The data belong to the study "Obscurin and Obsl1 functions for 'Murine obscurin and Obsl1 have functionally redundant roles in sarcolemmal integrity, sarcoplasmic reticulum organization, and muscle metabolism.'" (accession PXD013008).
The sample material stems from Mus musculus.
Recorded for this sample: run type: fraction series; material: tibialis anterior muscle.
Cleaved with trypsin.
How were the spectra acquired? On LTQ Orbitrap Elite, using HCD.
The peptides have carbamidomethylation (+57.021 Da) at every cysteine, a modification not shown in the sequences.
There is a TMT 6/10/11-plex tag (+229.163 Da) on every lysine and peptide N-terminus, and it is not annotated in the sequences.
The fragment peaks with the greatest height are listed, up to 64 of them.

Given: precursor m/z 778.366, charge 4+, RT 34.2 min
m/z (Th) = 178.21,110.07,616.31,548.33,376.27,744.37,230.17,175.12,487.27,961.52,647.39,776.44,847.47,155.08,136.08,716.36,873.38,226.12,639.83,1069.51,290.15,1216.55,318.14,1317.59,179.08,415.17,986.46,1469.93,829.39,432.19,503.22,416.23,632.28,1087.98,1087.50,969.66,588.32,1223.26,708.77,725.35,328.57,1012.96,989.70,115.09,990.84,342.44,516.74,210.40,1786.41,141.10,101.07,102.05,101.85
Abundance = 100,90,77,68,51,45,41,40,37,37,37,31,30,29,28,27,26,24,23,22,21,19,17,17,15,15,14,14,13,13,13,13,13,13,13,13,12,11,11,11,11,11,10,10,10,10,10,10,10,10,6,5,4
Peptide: GEAEQPGGGGHGPAPQHTETLGFYESDR
Reliability: 90%
Modified residues: only the fixed ones | Molecular formula: C130[13C]4H197N38[15N]O47 | Calculated monoisotopic mass: 3109.4329 Da | Explained intensity: 43% | Bonds covered: 11 of 27 | Measured neutral mass: 3109.435 Da | Residues whose order the peaks leave open: G1-E2, P6-G10, H11-H17, G22-D27
Peak labels:
175.12,y1
873.38,y7
986.46,y8
1087.50,y9
1216.55,y10
1317.59,y11
416.23,b2
487.27,b3
616.31,b4
744.37,b5
1069.51,b10
1012.96,y18-NH3(2+)
588.32,a4
226.12,GPA internal
101.07,imm. Q
102.05,imm. E
110.07,imm. H
136.08,imm. Y
230.17,tag ion